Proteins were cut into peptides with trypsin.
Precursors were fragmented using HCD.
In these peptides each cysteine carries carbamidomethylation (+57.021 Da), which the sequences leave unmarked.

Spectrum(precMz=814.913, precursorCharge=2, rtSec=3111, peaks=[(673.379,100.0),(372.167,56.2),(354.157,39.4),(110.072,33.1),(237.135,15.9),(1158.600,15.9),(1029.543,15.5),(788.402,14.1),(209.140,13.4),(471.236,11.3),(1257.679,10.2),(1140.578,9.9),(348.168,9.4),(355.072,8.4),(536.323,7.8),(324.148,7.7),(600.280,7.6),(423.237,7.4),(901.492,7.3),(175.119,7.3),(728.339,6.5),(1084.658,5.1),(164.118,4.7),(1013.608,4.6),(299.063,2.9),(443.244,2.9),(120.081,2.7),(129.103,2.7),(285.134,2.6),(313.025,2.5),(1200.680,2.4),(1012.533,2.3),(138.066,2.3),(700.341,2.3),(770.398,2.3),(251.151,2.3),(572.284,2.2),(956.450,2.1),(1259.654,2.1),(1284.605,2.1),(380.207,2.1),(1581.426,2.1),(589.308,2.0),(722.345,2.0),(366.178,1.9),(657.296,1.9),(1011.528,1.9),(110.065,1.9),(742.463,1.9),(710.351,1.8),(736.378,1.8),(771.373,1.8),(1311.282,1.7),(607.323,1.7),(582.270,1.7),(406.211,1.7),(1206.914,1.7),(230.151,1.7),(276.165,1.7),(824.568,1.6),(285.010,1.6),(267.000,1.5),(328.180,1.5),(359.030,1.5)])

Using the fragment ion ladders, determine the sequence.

For the precursor at m/z 814.913 in charge state 2+, the neutral mass is 1627.811 Da.

In the y series, reading runs from the C-terminus and begins at water plus a proton (19.018):
y1 175.119: +156.101 = R
y2 276.165: +101.046 = T
y3 423.237: +147.072 = F
y4 536.323: +113.086 = L/I
y5 673.379: +137.056 = H
y6 788.402: +115.023 = a mass that would fit D
y7 901.492: +113.090 = L/I
y ion 1029.543: +128.051 = perhaps Q, or A + G (order unknown)
y ion 1158.600: +129.057 = E
Subtracting the last y ion from MH+: 470.22 = an unassigned stretch

b ions, from the N-terminus, starting at a proton (1.007):
b ion 372.167: +371.160 = an unassigned stretch
b ion 471.236: +99.069 = V
b ion 600.280: +129.044 = E
b ion 657.296: +57.016 = G
b ion 728.339: +71.043 = A
b ion 956.450: +228.111 = perhaps D + L/I, or E + V, or M + P (order unknown)

Reading, N- to C-terminus: [gap 371.160]VEGAL[gap 115.023]HLFTR (unresolved stretches are given as masses). Leu and Ile weigh the same, so both are written L.

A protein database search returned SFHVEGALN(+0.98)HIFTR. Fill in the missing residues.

371.160 Da is SFH, whose residues add up to 371.159.
115.023 Da is N(+0.98), whose residues add up to 115.027.
The whole peptide comes to 1627.811 Da, against 1627.811 measured.

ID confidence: firm, 99%
Annotation: 175.119: y1+ | 276.165: y2+ | 423.237: y3+ | 536.323: y4+ | 673.379: y5+ | 788.402: y6+ | 901.492: y7+ | 1029.543: y9+ | 1158.600: y10+ | 372.167: b3+ | 471.236: b4+ | 600.280: b5+ | 657.296: b6+ | 728.339: b7+ | 956.450: b9+ | 406.211: y3-NH3+ | 770.398: y6-H2O+ | 771.373: y6-NH3+ | 1012.533: y9-NH3+ | 1140.578: y10-H2O+ | 354.157: b3-H2O+ | 582.270: b5-H2O+ | 443.244: a4+ | 572.284: a5+ | 700.341: a7+ | 209.140: HV-CO internal | 237.135: HV internal | 251.151: HI internal | 285.134: FH internal | 348.168: HVE-H2O internal | 366.178: HVE internal | 110.072: imm(H) | 120.081: imm(F)